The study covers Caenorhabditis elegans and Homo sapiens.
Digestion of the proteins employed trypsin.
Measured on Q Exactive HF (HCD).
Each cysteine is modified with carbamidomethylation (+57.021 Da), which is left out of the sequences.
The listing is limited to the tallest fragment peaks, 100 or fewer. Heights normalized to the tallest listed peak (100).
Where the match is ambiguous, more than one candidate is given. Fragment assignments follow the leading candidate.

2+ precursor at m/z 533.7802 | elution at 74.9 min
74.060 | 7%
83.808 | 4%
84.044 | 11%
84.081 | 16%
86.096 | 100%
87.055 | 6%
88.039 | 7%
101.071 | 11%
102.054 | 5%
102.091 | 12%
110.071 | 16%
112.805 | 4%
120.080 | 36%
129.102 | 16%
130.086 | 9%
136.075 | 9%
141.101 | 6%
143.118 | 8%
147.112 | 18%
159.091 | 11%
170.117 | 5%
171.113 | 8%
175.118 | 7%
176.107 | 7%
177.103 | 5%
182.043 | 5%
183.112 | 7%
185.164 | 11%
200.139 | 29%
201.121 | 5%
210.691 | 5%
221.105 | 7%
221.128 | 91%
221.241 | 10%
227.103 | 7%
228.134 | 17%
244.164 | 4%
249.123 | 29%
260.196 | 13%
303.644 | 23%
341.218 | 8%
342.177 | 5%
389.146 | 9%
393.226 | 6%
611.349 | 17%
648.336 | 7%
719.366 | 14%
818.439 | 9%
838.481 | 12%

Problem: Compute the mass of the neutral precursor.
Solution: With 1.00728 as the proton mass, (m/z − 1.00728) × 2 = 1065.546 Da.

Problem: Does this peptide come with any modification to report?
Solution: The answer is no.

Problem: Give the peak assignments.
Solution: 74.060 a1; 84.081 immonium K-NH3; 86.096 immonium L/I; 88.039 immonium D; 120.080 immonium F; 129.102 y1-H2O; 130.086 y1-NH3; 143.118 int VA-CO; 147.112 y1; 159.091 immonium W; 171.113 int VA; 221.128 a2; 249.123 b2; 260.196 y2; 389.146 int SWD; 648.336 y5; 719.366 y6; 818.439 y7

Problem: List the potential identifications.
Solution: TFVASWDLK
Chance of being right: 0.99

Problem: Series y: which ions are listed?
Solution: y1, y2, y5, y6 and y7.